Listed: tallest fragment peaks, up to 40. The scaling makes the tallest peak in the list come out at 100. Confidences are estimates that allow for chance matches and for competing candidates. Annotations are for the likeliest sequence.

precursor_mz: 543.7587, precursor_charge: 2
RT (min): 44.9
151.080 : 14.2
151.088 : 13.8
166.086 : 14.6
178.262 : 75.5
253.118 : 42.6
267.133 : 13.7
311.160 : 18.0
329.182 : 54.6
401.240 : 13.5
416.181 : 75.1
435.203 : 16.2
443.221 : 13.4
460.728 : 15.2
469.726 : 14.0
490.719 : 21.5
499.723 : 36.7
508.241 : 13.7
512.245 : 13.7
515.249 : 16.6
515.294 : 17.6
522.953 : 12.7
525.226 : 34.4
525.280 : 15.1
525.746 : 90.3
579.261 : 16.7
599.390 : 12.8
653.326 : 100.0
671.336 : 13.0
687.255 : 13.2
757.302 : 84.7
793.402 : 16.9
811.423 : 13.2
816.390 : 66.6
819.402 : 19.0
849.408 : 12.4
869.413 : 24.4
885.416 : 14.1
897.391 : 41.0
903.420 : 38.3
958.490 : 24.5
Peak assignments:
mz,ion
166.086,y1
253.118,y2
416.181,y3
515.249,y4
653.326,b7-H2O
671.336,b7
816.390,b8-H2O
903.420,b9-H2O
Best hit: EEGKGAVYSF (strong)
Mods: none
Formula: C49H71N11O17
Calculated mass: 1085.5029 Da
Bonds covered: 4 of 9
Observed mass: 1085.503 Da
Residues whose order the peaks leave open: E1-A6

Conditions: Species: Homo sapiens. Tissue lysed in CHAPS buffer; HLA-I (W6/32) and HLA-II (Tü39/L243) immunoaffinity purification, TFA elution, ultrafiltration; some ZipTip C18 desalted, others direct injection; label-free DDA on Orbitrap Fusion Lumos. Conditions of this sample: material: brain tumor tissue; clinical group: medulloblastoma; extract: HLA class I immunoprecipitation (W6/32). Protease digestion: not performed. Note that the data were acquired on Orbitrap Fusion Lumos with CID fragmentation.